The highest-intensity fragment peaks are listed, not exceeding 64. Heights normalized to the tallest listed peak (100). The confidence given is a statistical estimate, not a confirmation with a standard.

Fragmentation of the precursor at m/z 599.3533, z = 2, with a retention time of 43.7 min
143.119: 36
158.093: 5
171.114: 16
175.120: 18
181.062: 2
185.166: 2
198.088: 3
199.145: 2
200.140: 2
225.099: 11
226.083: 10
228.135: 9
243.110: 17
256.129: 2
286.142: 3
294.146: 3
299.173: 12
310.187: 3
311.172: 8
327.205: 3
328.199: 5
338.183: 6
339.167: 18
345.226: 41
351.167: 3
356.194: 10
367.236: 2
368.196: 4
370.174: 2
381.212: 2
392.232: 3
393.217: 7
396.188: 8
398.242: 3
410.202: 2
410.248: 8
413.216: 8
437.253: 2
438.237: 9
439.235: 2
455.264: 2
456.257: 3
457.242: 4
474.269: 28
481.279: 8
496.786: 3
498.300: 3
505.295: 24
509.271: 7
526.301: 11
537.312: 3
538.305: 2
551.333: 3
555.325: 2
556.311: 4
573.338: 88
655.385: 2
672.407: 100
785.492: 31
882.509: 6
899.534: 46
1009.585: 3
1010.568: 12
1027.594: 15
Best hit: AVQNLVVEGLR, 0.99
Modifications: none
Elemental formula: C52H92N16O16
Intensity explained: 80%
Protein's organism: Homo sapiens
Order not shown by the fragments: A1-V2, G9-L10
Fragment assignments: 143.119 [a2], 158.093 [y1-17], 171.114 [b2], 175.120 [y1], 199.145 [int. VV], 200.140 [int. VQ-28], 228.135 [int. VQ], 243.110 [int. QN], 286.142 [int. VEG], 299.173 [b3], 327.205 [int. NLV], 328.199 [y3-17], 345.226 [y3], 356.194 [int. QNL], 396.188 [b4-17], 413.216 [b4], 455.264 [int. VQNL], 456.257 [y4-18], 457.242 [y4-17], 474.269 [y4], 505.295 [y9-18^2], 509.271 [b5-17], 526.301 [b5], 555.325 [y5-18], 556.311 [y5-17], 573.338 [y5], 655.385 [y6-17], 672.407 [y6], 785.492 [y7], 882.509 [y8-17], 899.534 [y8], 1009.585 [y9-18], 1010.568 [y9-17], 1027.594 [y9]

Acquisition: Species of origin: Homo sapiens. Fragmentation technique: HCD.